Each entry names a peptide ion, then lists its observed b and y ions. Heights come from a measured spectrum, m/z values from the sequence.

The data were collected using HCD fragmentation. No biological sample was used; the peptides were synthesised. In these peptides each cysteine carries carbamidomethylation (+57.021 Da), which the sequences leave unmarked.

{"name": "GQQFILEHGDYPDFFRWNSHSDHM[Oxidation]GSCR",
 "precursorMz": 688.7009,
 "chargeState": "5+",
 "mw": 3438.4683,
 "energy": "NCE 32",
 "peaks": [[168.078, 3, "y2 2+"], [175.119, 31, "y1"], [186.087, 100, "b2"], [314.146, 24, "b3"], [335.150, 4, "y2"], [382.152, 30, "y6 2+"], [439.666, 4, "y7 2+"], [461.214, 7, "b4"], [479.203, 32, "y4"], [483.182, 14, "y8 2+"], [647.274, 31, "y15 3+"], [745.288, 7, "y12 2+"], [751.017, 17, "b18 3+"], [763.297, 20, "y6"], [772.322, 14, "y18 3+"], [816.425, 7, "b7"], [825.714, 9, "b20 3+"], [829.671, 15, "y20 3+"], [875.357, 32, "y21 3+"], [956.066, 8, "y23 3+"], [1244.003, 8, "y20 2+"]]}

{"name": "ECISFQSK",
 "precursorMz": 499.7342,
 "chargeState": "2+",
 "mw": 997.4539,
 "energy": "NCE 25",
 "peaks": [[147.113, 3, "y1"], [234.145, 13, "y2"], [290.081, 18, "b2"], [355.198, 5, "y6 2+"], [362.203, 11, "y3"], [403.165, 1, "b3"], [435.213, 6, "y7 2+"], [509.272, 22, "y4"], [596.304, 100, "y5"], [709.388, 54, "y6"], [869.419, 2, "y7"]]}

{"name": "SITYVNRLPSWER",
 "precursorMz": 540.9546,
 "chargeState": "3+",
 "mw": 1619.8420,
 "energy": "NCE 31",
 "peaks": [[175.119, 6, "y1"], [201.123, 13, "b2"], [302.171, 2, "b3"], [304.162, 1, "y2"], [337.666, 1, "y5 2+"], [417.727, 1, "b7 2+"], [472.259, 1, "y7 2+"], [490.241, 1, "y3"], [529.281, 7, "y8 2+"], [577.273, 1, "y4"], [578.815, 18, "y9 2+"], [659.351, 1, "b11 2+"], [660.346, 21, "y10 2+"], [674.326, 8, "y5"], [678.346, 1, "b6"], [710.870, 100, "y11 2+"], [787.410, 2, "y6"]]}

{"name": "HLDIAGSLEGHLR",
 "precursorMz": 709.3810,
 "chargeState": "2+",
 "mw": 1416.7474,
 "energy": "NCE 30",
 "peaks": [[175.119, 11, "y1"], [251.150, 95, "b2"], [288.203, 5, "y2"], [366.177, 41, "b3"], [470.254, 2, "y9 2+"], [479.261, 24, "b4"], [482.283, 13, "y4"], [526.796, 3, "y10 2+"], [550.298, 20, "b5"], [607.320, 3, "b6"], [611.326, 7, "y5"], [640.852, 5, "y12 2+"], [694.352, 4, "b7"], [724.410, 6, "y6"], [807.436, 3, "b8"], [811.442, 8, "y7"], [868.464, 46, "y8"], [936.479, 4, "b9"], [939.501, 54, "y9"], [993.500, 3, "b10"], [1052.585, 30, "y10"], [1167.612, 100, "y11"], [1280.696, 23, "y12"]]}

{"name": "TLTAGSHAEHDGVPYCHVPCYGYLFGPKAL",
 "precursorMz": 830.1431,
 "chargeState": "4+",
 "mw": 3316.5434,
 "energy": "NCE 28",
 "peaks": [[215.139, 69, "b2"], [316.187, 11, "b3"], [428.287, 7, "y4"], [485.308, 13, "y5"], [560.755, 4, "b11 2+"], [589.265, 20, "b12 2+"], [611.937, 7, "b17 3+"], [632.377, 15, "y6"], [638.799, 13, "b13 2+"], [687.326, 3, "b14 2+"], [693.350, 39, "y12 2+"], [745.461, 7, "y7"], [768.857, 4, "b15 2+"], [817.385, 4, "y21 3+"], [848.873, 9, "b16 2+"], [858.371, 4, "b23 3+"], [868.416, 8, "b9"], [891.429, 7, "y15 2+"], [917.402, 12, "b17 2+"], [965.545, 9, "y9"], [966.937, 4, "b18 2+"], [977.783, 6, "y26 3+"], [996.446, 5, "b27 3+"], [1001.462, 13, "y27 3+"], [1005.475, 4, "b10"], [1021.487, 28, "y17 2+"], [1035.145, 34, "y28 3+"], [1071.021, 4, "y18 2+"], [1099.532, 6, "y19 2+"], [1177.523, 3, "b12"], [1225.575, 6, "y21 2+"], [1276.592, 15, "b13"], [1385.692, 100, "y12"], [1484.761, 5, "y13"]]}